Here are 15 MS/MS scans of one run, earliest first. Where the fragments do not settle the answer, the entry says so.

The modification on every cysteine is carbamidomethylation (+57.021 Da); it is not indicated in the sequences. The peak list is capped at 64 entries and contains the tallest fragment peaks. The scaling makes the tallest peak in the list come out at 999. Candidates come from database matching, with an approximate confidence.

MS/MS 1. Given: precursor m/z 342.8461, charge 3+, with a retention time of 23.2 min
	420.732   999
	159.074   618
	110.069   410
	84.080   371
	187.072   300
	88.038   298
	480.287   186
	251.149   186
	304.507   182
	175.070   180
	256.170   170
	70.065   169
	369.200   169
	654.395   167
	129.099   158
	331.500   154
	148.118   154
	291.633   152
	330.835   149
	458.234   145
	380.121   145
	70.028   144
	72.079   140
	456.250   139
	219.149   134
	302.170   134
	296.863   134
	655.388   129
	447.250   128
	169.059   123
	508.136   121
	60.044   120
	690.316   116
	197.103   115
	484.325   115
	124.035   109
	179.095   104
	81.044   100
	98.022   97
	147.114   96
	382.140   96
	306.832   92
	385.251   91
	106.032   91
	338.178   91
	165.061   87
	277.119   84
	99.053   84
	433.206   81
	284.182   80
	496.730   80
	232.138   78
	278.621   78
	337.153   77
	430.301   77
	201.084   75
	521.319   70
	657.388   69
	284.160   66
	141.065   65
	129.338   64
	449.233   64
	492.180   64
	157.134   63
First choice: DAGESHLGIK (almost certain)
Monoisotopic mass: 1025.5142 Da | Mass error: +2.2 ppm | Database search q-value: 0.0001 | Precursor neutral mass: 1025.516 Da
Labelled peaks:
60.04,imm. S
84.08,imm. K-NH3
88.04,a1
110.07,imm. H
147.11,y1
159.07,a2
169.06,b2-H2O
187.07,b2
284.18,y5++
420.73,y8++
430.30,y4
447.25,y9-H2O++
456.25,y9++
654.40,y6

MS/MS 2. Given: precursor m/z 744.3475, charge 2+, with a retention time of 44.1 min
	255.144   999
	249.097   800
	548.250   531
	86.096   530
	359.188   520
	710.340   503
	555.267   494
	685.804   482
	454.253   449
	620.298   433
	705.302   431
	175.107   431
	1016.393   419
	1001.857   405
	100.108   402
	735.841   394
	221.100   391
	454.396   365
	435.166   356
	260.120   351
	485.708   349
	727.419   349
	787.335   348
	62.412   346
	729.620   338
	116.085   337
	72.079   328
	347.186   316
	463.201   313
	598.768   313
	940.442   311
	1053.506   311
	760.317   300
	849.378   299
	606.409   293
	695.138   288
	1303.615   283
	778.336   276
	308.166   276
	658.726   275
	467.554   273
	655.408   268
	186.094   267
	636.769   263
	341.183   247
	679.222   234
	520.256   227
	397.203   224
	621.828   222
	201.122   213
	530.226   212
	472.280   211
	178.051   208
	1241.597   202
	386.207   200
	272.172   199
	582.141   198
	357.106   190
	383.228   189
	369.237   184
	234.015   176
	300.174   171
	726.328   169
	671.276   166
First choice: [-17.0265]-QHGELTEAEFESK (highly likely)
Monoisotopic mass: 1486.6576 Da | Mass error: +15.3 ppm | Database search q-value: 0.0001 | Precursor neutral mass: 1486.680 Da
Labelled peaks:
86.10,imm. L/I
221.10,a2
249.10,b2
435.17,b4
520.26,a5
530.23,b5-H2O
548.25,b5
620.30,y11++
671.28,b12++
710.34,y6
735.84,parent-NH3++
760.32,b7-H2O
778.34,b7
849.38,b8
940.44,y8
1053.51,y9

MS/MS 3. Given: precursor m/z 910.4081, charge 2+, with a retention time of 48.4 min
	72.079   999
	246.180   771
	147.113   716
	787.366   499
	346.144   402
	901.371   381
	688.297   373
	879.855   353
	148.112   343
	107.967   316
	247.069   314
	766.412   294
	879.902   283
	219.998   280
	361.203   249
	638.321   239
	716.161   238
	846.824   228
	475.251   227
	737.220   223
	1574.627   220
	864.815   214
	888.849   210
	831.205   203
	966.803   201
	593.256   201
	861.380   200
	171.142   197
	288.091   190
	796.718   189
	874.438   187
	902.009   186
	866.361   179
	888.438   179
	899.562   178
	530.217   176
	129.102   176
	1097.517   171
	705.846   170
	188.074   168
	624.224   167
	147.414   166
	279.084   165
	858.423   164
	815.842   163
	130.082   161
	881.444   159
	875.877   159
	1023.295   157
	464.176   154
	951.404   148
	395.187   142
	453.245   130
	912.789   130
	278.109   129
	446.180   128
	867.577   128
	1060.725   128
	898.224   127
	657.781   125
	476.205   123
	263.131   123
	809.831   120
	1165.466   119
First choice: MDVVDYSEDKYNDVK (almost certain)
Monoisotopic mass: 1818.7982 Da | Mass error: +1.9 ppm | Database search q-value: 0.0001 | Precursor neutral mass: 1818.802 Da
Labelled peaks:
72.08,imm. V
129.10,y1-H2O
147.11,y1
246.18,y2
346.14,b3
361.20,y3
475.25,y4
638.32,y5
688.30,y11++
766.41,y6
787.37,y13++
881.44,y7
1097.52,y9
1165.47,b10-NH3
1574.63,b13

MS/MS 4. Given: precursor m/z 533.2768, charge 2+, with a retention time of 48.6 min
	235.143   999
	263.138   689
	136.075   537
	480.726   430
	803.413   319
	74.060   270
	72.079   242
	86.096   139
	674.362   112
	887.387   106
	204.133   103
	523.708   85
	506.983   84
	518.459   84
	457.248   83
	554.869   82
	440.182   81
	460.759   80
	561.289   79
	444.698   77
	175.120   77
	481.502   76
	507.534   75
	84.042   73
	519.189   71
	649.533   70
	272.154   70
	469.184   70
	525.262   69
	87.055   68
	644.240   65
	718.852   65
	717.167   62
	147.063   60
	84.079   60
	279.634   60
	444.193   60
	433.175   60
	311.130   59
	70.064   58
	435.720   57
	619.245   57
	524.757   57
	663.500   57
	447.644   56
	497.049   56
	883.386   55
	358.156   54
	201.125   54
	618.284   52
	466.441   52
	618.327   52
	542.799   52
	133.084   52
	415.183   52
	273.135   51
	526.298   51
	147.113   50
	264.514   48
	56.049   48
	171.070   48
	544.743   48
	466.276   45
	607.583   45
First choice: YVEIEDIGK (almost certain)
Monoisotopic mass: 1064.5390 Da | Mass error: +0.1 ppm | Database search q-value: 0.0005 | Precursor neutral mass: 1064.539 Da
Labelled peaks:
72.08,imm. V
84.08,imm. K-NH3
86.10,imm. L/I
136.08,imm. Y
147.11,y1
204.13,y2
235.14,a2
263.14,b2
415.18,internal-EDIG
524.76,parent-NH3++
525.26,parent-NH3++ iso1
561.29,y5
674.36,y6
803.41,y7

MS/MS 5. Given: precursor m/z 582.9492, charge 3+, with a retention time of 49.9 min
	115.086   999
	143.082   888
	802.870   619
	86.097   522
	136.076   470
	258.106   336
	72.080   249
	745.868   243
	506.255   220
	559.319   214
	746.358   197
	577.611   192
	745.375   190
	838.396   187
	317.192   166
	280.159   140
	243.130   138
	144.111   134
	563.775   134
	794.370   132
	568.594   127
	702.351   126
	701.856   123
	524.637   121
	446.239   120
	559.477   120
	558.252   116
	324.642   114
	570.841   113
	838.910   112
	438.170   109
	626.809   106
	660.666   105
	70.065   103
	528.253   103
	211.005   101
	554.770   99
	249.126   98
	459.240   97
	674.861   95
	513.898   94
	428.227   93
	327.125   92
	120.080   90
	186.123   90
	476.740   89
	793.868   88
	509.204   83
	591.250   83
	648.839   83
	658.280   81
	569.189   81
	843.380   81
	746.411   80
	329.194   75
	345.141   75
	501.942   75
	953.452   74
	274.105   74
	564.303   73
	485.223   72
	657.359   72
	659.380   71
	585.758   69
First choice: AADSYLDHESVIEAAR (almost certain)
Monoisotopic mass: 1745.8220 Da | Mass error: +2.1 ppm | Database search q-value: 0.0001 | Precursor neutral mass: 1745.826 Da
Labelled peaks:
72.08,imm. V
86.10,imm. L/I
115.09,a2
136.08,imm. Y
143.08,b2
258.11,b3
274.11,internal-ADS
280.16,y5++
317.19,y3
327.13,b4-H2O
345.14,b4
428.23,y4-H2O
446.24,y4
506.26,y9++
554.77,y10-H2O++
559.32,y5
563.78,y10++
585.76,b11-H2O++
701.86,y12++
702.35,y12++ iso1
745.38,y13++
793.87,y14-H2O++
794.37,y14-NH3++
802.87,y14++
838.40,y15++

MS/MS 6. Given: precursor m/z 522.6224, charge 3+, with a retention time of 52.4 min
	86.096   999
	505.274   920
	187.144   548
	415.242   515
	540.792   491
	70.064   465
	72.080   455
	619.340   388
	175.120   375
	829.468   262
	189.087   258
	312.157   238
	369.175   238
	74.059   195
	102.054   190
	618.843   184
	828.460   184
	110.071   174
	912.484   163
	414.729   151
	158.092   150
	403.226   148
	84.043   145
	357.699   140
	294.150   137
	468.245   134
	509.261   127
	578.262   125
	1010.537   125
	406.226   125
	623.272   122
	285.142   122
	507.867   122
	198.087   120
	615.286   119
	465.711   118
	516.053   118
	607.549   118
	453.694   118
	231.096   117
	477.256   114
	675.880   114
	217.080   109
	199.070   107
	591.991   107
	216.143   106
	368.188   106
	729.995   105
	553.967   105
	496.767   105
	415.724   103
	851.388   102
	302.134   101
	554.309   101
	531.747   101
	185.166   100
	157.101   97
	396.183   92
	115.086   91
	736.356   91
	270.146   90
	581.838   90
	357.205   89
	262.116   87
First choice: ESLGVAPETASHLVR (highly likely)
Monoisotopic mass: 1564.8209 Da | Mass error: +15.6 ppm | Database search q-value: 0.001 | Precursor neutral mass: 1564.845 Da
Labelled peaks:
70.06,imm. P
72.08,imm. V
74.06,imm. T
84.04,imm. E-H2O
86.10,imm. L/I
102.05,a1
110.07,imm. H
158.09,y1-NH3
175.12,y1
189.09,a2
199.07,b2-H2O
217.08,b2
231.10,internal-ET
302.13,internal-ETA
312.16,b3-H2O
369.18,b4-H2O
468.25,b5-H2O
496.77,y9-NH3++
505.27,y9++
540.79,y10++
618.84,y12++
912.48,y8

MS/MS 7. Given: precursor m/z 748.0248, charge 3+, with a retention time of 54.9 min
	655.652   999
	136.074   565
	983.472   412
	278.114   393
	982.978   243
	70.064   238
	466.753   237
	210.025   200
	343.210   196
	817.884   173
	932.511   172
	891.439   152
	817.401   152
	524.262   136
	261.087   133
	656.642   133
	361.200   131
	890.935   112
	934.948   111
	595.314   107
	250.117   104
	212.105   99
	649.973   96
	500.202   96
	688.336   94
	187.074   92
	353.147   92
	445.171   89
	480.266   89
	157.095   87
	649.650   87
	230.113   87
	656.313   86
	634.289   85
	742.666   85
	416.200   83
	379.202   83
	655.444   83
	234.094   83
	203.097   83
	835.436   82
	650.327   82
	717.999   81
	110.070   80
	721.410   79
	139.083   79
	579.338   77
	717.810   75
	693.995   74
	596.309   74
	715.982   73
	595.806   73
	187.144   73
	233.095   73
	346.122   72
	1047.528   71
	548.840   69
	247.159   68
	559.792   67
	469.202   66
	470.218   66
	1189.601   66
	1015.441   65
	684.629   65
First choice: YNPSFTEDVAADPNAAVHPAR (almost certain)
Monoisotopic mass: 2241.0451 Da | Mass error: +3.3 ppm | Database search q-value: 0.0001 | Precursor neutral mass: 2241.053 Da
Labelled peaks:
70.06,imm. P
110.07,imm. H
136.07,imm. Y
250.12,a2
261.09,b2-NH3
278.11,b2
343.21,y3
346.12,internal-TED
445.17,b4-NH3
466.75,y9++
480.27,y4
524.26,y10++
559.79,y11++
579.34,y5
595.31,y12++
655.65,y19+++
721.41,y7
817.40,y16++
890.94,y17++
891.44,y17++ iso1
932.51,y9
982.98,y19++
983.47,y19++ iso1
1047.53,y10
1189.60,y12

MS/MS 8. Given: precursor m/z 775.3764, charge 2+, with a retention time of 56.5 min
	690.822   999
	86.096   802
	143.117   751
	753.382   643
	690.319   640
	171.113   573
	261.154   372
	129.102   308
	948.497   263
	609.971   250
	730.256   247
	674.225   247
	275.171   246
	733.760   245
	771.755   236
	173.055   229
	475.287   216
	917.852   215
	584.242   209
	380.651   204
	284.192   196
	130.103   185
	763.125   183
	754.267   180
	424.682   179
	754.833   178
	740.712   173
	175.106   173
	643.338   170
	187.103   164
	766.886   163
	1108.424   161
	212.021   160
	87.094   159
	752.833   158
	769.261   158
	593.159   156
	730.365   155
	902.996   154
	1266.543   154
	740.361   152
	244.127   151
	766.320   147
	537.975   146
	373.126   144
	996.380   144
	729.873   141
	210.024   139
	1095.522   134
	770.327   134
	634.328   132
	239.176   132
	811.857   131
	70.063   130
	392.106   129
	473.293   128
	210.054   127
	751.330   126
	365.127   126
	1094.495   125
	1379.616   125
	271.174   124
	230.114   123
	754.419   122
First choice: AVLGDM[+15.9949]ELDDTLNK (highly likely)
Monoisotopic mass: 1548.7341 Da | Mass error: +2.6 ppm | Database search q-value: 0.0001 | Precursor neutral mass: 1548.738 Da
Labelled peaks:
86.10,imm. L/I
129.10,y1-H2O
143.12,a2
171.11,b2
244.13,y2-NH3
261.15,y2
284.19,b3
392.11,internal-DM[+15.9949]E
475.29,y4
690.32,y12++
690.82,y12++ iso1
1094.50,y9
1266.54,y11
1379.62,y12

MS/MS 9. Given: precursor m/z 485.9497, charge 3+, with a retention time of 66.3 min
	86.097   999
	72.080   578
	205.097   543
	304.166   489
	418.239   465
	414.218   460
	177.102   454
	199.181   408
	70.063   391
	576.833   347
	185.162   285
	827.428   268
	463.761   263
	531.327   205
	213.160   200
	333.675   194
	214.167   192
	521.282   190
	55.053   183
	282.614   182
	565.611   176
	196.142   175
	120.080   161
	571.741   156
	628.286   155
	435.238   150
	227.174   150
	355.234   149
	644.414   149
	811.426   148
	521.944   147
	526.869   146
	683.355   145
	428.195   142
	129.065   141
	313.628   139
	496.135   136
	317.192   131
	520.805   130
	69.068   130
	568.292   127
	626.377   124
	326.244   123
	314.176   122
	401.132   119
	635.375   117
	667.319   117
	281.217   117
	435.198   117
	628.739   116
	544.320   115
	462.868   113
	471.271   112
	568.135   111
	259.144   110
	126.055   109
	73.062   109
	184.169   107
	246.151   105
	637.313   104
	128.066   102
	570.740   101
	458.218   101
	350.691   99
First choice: GFVIIVPGTKPGDR (highly likely)
Monoisotopic mass: 1454.8245 Da | Mass error: +1.9 ppm | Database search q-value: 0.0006 | Precursor neutral mass: 1454.827 Da
Labelled peaks:
70.06,imm. P
72.08,imm. V
86.10,imm. L/I
120.08,imm. F
177.10,a2
205.10,b2
304.17,b3
326.24,internal-VII
414.22,y8++
463.76,y9++
576.83,y11++
626.38,y12++
827.43,y8

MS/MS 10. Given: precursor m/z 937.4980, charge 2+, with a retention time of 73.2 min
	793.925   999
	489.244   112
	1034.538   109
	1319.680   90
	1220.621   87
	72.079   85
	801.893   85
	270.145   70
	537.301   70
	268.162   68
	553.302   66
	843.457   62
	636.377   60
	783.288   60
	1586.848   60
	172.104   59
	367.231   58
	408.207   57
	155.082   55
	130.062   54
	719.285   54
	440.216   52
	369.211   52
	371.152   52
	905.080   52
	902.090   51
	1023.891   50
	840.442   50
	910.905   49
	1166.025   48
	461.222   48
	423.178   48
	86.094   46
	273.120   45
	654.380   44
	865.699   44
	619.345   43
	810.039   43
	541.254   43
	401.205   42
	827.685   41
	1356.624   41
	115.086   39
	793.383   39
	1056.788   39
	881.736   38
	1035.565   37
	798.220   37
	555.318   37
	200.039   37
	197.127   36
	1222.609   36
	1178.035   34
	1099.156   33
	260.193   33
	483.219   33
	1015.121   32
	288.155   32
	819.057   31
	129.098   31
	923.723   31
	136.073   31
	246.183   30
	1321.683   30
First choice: TSVPGIVGEPAETAVGYVK (highly likely)
Monoisotopic mass: 1872.9833 Da | Mass error: -1.0 ppm | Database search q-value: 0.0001 | Precursor neutral mass: 1872.981 Da
Labelled peaks:
72.08,imm. V
86.09,imm. L/I
136.07,imm. Y
155.08,internal-PG
197.13,internal-VP
246.18,y2
270.15,b3-H2O
288.16,b3
367.23,internal-VPGI
401.21,internal-ETAV
537.30,b6-H2O
553.30,internal-PGIVGE
555.32,b6
619.35,y6-NH3
636.38,y6
654.38,b7
793.93,y16++
840.44,b9
843.46,y17++
1034.54,y10
1220.62,y12
1319.68,y13
1586.85,y16

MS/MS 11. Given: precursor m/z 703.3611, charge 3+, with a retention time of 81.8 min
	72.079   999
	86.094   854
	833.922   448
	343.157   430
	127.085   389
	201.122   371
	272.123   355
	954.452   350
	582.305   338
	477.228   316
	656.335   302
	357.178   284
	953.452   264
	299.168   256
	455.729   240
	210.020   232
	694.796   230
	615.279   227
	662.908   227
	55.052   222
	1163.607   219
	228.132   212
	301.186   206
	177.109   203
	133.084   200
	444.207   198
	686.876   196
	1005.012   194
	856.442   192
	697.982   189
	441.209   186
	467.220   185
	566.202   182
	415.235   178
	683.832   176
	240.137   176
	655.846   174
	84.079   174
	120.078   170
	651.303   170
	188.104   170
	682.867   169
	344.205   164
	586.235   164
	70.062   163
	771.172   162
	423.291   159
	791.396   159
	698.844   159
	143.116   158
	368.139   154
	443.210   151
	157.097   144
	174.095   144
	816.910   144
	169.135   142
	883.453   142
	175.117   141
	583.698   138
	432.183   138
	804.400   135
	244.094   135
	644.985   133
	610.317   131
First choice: VGDAVENLFPGVELTHEPGK (highly likely)
Monoisotopic mass: 2107.0586 Da | Mass error: +1.4 ppm | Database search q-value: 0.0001 | Precursor neutral mass: 2107.061 Da
Labelled peaks:
70.06,imm. P
72.08,imm. V
86.09,imm. L/I
120.08,imm. F
157.10,b2
244.09,internal-GDA
272.12,b3
301.19,y3
343.16,b4
357.18,internal-ENL
415.24,internal-LFPG
455.73,y8++
582.31,y11++
651.30,y6-NH3
655.85,y12++
833.92,y15++
883.45,y16++
1005.01,y19++
1163.61,y11

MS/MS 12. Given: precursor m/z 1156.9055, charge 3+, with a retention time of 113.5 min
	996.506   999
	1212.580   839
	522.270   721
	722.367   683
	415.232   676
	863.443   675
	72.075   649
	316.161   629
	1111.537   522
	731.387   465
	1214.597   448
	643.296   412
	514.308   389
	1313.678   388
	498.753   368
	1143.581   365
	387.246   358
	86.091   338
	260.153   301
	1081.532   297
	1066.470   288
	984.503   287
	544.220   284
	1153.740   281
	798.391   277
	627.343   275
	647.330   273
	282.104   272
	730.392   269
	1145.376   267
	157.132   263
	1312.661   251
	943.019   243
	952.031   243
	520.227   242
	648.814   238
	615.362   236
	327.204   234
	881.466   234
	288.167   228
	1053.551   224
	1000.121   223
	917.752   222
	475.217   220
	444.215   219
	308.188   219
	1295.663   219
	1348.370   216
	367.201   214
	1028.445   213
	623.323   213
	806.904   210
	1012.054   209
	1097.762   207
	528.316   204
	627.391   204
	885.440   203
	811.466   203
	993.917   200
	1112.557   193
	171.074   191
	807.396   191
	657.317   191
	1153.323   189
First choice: LVEGDIEEVETVETSLPAFVVTDPEFTPSYR (about even)
Precursor neutral mass: 3467.695 Da
Labelled peaks:
498.75,y8++
522.27,y4
623.32,y5
627.34,b6
863.44,y15++
885.44,b8
984.50,b9
1212.58,y10
1214.60,b11
1295.66,b12-H2O
1313.68,b12

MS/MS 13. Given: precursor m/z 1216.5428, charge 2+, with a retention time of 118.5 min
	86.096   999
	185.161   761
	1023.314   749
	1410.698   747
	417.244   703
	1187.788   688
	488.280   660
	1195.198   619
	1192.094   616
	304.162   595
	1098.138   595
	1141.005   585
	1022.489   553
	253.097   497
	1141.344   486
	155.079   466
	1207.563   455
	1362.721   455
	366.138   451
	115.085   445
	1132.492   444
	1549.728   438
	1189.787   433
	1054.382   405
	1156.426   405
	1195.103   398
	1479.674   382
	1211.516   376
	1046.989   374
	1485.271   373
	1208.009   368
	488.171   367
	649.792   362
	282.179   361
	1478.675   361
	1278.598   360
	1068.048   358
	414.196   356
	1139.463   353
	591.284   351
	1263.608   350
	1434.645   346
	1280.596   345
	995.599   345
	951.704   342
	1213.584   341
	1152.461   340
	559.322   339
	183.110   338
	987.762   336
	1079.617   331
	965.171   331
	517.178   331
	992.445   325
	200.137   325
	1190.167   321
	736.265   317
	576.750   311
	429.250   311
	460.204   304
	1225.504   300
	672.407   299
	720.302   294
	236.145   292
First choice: GDEWTMYAAEMNETMLAALER (highly likely)
Monoisotopic mass: 2431.0494 Da | Mass error: +8.9 ppm | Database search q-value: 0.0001 | Precursor neutral mass: 2431.071 Da
Labelled peaks:
86.10,imm. L/I
304.16,y2
417.24,y3
488.17,b4
488.28,y4
559.32,y5
672.41,y6
1208.01,parent-NH3++
1278.60,y11
1478.68,y13
1479.67,y13 iso1
1549.73,y14

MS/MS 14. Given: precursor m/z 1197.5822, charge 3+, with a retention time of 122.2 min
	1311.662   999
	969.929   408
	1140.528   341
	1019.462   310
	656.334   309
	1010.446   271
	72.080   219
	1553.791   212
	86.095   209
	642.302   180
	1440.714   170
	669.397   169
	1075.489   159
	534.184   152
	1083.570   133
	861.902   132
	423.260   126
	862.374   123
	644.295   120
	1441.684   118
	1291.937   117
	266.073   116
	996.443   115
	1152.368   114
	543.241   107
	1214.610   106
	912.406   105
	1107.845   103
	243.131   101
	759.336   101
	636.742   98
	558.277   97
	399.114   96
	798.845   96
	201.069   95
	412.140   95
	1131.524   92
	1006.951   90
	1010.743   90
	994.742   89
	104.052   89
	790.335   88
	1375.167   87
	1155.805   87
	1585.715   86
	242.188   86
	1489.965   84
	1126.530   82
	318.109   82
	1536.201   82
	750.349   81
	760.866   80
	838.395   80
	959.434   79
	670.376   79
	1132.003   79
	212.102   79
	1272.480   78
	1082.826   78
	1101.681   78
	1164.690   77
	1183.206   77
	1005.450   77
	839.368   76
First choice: EDQGLVSNPSHQIDAMTDVLEPMGDEIFVYLK (highly likely)
Monoisotopic mass: 3589.6957 Da | Mass error: +8.1 ppm | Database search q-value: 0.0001 | Precursor neutral mass: 3589.725 Da
Labelled peaks:
72.08,imm. V
86.10,imm. L/I
104.05,imm. M
212.10,internal-NP
242.19,y2-H2O
318.11,internal-DAM
412.14,b4-H2O
423.26,y3
543.24,b5
642.30,b6
656.33,y11++
669.40,y5
861.90,b16++
912.41,b17++
969.93,b18++
1010.45,b10-NH3
1019.46,b19++
1083.57,y9
1131.52,b21-H2O++
1132.00,b21-NH3++
1140.53,b21++
1214.61,y10
1311.66,y11
1440.71,y12
1553.79,y13

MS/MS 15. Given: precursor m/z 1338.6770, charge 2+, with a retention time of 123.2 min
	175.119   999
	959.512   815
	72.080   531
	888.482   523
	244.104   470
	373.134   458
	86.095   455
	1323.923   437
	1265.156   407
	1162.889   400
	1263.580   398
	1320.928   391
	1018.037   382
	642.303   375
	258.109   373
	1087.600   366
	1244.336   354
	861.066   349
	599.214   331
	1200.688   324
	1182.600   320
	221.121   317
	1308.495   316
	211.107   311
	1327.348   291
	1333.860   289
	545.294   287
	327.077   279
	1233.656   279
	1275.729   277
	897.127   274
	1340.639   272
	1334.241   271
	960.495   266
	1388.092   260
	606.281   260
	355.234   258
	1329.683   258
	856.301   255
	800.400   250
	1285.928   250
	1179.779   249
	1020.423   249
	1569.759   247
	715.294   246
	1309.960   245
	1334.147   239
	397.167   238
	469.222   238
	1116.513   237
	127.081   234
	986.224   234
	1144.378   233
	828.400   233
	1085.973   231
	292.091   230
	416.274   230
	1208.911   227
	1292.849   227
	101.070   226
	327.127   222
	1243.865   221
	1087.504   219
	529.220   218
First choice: IGVQEDWGAYIEDLKAEITEQLR (highly likely)
Monoisotopic mass: 2675.3443 Da | Mass error: -1.8 ppm | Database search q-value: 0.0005 | Precursor neutral mass: 2675.339 Da
Labelled peaks:
72.08,imm. V
86.10,imm. L/I
101.07,imm. Q
175.12,y1
373.13,internal-QED
545.29,y4
642.30,b6
828.40,b7
888.48,y7
959.51,y8
1018.04,y17++
1087.60,y9
1200.69,y10
1329.68,parent-H2O++

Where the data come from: The biological material was derived from Haloferax mediterranei ATCC 33500. Conditions of this sample: strain: R-4 (ATCC 33500); material: membrane fraction (detergent micelles); genotype: wild type; treatment: anaerobic with 50 mM nitrate (denitrifying); time: 6 days anaerobic incubation; medium: 20% salt water with 0.5% yeast extract; extract: Triton X-100 solubilised membrane proteins; method: reversed-phase peptide LC, positive ESI QTOF, Auto MS/MS. Digestion of the proteins employed trypsin. MS/MS fragmentation: CID.